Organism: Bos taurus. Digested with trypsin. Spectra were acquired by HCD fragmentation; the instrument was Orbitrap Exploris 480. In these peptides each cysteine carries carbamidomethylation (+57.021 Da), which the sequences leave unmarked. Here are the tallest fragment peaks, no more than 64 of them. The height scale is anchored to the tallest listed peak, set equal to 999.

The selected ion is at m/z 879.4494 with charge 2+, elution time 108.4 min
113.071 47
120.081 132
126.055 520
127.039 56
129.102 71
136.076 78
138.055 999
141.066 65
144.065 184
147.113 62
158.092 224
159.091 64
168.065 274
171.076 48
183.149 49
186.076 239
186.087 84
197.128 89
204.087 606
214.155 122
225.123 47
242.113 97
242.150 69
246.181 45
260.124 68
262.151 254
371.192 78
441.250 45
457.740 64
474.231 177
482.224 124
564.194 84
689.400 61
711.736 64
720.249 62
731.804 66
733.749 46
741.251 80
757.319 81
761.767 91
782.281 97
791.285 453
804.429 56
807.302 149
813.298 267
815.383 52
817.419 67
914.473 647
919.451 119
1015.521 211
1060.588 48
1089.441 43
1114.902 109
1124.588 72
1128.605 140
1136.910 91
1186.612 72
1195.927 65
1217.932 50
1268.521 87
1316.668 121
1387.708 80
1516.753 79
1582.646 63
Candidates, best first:
* QLEAGMLTPPFVPDSR (99%)
Chemical formula: C78H124N20O24S; Intensity explained: 30%; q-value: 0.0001; Source protein: Rhodopsin kinase GRK1 (GRK1, P28327); Location: 459-474; Organism: Bos taurus; Residues the ladder does not order: Q1-L2, G5-M6, P10-V12, P13-D14, S15-R16
Peaks accounted for: 914.47 -> y8, 262.15 -> y2, 158.09 -> y1-NH3, 1015.52 -> y9, 474.23 -> y4, 1128.61 -> y10, 120.08 -> F immonium, 482.22 -> b5-NH3, 214.16 -> a2, 1316.67 -> y12, 1387.71 -> y13, 1516.75 -> y14, 371.19 -> b3, 242.15 -> b2, 817.42 -> y7, 457.74 -> y8++, 225.12 -> b2-NH3, 441.25 -> PPFV internal